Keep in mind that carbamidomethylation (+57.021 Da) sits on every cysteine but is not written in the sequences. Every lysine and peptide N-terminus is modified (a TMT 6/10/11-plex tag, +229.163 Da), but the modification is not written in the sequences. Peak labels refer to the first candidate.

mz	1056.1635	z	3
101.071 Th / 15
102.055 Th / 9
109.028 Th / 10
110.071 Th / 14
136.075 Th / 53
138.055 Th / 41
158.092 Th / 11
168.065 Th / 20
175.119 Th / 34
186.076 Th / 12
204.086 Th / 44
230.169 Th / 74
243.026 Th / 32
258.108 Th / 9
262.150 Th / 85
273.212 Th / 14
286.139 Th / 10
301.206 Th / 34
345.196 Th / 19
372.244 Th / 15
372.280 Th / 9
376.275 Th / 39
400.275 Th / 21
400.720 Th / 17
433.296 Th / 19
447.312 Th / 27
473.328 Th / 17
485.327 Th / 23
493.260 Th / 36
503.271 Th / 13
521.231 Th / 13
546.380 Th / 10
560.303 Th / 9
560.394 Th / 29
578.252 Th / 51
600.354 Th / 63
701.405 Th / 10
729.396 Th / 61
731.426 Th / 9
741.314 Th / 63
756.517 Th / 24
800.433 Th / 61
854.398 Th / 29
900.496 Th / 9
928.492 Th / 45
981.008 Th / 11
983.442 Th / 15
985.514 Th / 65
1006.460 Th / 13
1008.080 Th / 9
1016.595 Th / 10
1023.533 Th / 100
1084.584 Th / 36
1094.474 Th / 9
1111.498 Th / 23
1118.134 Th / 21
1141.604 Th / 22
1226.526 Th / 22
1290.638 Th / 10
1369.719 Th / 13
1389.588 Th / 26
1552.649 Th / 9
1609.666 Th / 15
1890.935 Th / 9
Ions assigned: 175.119 (y1), 262.150 (y2), 521.231 (y5), 578.252 (y6), 741.314 (y7), 854.398 (y8), 983.442 (y9), 1111.498 (y10), 1226.526 (y11), 1389.588 (y12), 1552.649 (y13), 1609.666 (y14), 301.206 (b1), 372.244 (b2), 485.327 (b3), 600.354 (b4), 729.396 (b5), 800.433 (b6), 928.492 (b7), 985.514 (b8), 1084.584 (b9), 1141.604 (b10), 1369.719 (b12), 158.092 (y1-NH3), 1094.474 (y10-NH3), 273.212 (a1), 701.405 (a5), 900.496 (a7), 258.108 (int QE), 286.139 (int GLD), 101.071 (imm. Q), 102.055 (imm. E), 136.075 (imm. Y), 230.169 (cleaved tag)
Peptide matches:
1) AALDEAQGVGLDSTGYYDQEIYGGSDSR - confident
Mods: only the fixed ones | Calculated mass: 3165.4577 Da | Error: +3.5 ppm | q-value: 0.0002

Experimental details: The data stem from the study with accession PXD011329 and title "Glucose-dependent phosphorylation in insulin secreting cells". Source organism: Rattus norvegicus. Conditions of this sample: strain: INS-1E; material: cell lysate; medium: Krebs-Ringer bicarbonate HEPES buffer; extract: TiO2 phosphopeptide-enriched; multiplexed conditions: high glucose 16.7 mM and low glucose 2.5 mM at 5, 30 and 60 min. Digest: trypsin. Which instrument? LTQ Orbitrap Elite.